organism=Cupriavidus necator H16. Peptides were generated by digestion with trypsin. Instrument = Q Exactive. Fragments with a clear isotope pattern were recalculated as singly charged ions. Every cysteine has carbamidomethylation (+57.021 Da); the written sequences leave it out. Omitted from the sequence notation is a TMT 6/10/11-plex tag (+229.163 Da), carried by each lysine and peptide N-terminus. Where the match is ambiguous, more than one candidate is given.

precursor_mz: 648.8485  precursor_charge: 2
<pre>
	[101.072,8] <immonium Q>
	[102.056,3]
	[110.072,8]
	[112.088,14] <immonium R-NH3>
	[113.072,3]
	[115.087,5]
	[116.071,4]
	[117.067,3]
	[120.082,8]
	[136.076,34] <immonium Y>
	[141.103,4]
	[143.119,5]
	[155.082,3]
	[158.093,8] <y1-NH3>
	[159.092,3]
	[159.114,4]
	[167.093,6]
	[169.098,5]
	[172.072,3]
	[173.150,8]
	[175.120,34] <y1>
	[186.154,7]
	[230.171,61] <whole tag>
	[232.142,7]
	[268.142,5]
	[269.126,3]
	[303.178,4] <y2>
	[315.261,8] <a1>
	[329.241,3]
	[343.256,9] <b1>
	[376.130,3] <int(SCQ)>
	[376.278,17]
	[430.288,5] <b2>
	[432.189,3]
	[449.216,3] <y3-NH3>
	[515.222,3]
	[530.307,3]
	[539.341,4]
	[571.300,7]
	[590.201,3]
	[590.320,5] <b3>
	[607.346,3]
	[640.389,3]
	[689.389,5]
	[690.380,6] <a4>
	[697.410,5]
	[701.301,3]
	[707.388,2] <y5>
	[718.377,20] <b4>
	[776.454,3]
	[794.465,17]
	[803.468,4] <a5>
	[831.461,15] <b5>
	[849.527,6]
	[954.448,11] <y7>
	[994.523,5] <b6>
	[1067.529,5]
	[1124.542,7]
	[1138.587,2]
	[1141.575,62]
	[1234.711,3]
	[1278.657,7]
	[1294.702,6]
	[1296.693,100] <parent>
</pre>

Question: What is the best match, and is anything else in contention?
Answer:
* LSCQLYQR (prob. 99%)

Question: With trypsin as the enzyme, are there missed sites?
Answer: It has none.

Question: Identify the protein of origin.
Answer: Thymidylate synthase (thyA, Q0K889), residues 159 to 166.

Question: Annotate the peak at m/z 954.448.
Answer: m/z 954.448 represents y7, namely the last 7 residues (SCQLYQR), charge 1+.